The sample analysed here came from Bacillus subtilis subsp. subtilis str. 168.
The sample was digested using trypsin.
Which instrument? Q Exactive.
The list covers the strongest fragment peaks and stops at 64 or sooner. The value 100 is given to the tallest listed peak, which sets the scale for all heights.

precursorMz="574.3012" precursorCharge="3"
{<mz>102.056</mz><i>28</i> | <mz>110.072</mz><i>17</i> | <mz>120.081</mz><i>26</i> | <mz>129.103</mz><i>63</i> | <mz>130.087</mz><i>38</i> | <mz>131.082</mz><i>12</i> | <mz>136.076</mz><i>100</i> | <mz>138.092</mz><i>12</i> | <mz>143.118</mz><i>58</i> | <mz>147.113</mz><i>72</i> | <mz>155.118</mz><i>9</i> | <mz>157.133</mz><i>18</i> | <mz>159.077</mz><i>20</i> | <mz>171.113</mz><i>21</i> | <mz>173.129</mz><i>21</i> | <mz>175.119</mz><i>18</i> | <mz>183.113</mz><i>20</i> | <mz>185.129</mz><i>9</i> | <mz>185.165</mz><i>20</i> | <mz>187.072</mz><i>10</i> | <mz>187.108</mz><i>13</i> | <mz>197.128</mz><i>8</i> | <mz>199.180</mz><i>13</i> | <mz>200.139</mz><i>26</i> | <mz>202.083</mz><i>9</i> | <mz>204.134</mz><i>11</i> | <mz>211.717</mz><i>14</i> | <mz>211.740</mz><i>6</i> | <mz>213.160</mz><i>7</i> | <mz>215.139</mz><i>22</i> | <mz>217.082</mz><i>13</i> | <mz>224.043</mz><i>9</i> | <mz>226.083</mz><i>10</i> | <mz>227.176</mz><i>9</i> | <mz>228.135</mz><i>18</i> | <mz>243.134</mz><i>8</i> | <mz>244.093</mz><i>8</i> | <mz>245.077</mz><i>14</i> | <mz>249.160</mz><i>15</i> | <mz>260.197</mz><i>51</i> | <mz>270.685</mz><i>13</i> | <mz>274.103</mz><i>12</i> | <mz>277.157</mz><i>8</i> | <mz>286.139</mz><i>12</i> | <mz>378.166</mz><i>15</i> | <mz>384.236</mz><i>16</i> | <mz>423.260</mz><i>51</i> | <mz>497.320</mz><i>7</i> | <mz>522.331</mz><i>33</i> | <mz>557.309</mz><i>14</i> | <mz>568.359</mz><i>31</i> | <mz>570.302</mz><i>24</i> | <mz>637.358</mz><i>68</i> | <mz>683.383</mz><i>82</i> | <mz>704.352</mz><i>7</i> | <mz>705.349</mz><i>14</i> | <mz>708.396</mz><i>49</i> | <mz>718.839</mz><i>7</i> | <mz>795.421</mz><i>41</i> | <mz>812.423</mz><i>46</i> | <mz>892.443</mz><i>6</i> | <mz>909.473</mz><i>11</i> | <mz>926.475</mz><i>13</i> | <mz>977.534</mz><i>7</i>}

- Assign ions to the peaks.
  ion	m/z
y(1)	147.113
y(2)	260.197
y(3)	423.260
y(4)	522.331
y(5)	637.358
y(6)	708.396
y(7)	795.421
y(8)	909.473
b(2)	228.135
b(3)	384.236
b(4)	497.320
b(4)++	249.160
b(5)	568.359
b(6)	683.383
b(7)	812.423
b(8)	926.475
y(1)-H2O	129.103
y(1)-NH3	130.087
y(8)-NH3	892.443
a(2)	200.139
internal SA-CO	131.082
internal LA-CO	157.133
internal SA	159.077
internal LA	185.129
internal AD	187.072
internal NS	202.083
internal DE-CO	217.082
internal EN-H2O	226.083
internal EN	244.093
internal DE	245.077
internal SAD	274.103
internal YL	277.157
internal ADV	286.139
internal DVY	378.166
immonium E	102.056
immonium Y	136.076

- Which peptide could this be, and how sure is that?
  LNRLADENSADVYLK, very strong, 99%

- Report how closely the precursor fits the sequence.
  Error +1.5 ppm vs. calculated m/z 574.3003.

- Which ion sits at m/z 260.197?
  That's y(2) at m/z 260.197, in other words the last 2 residues (LK), charge 1+.

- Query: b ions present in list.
  b2, b3, b4, b5, b6, b7 and b8.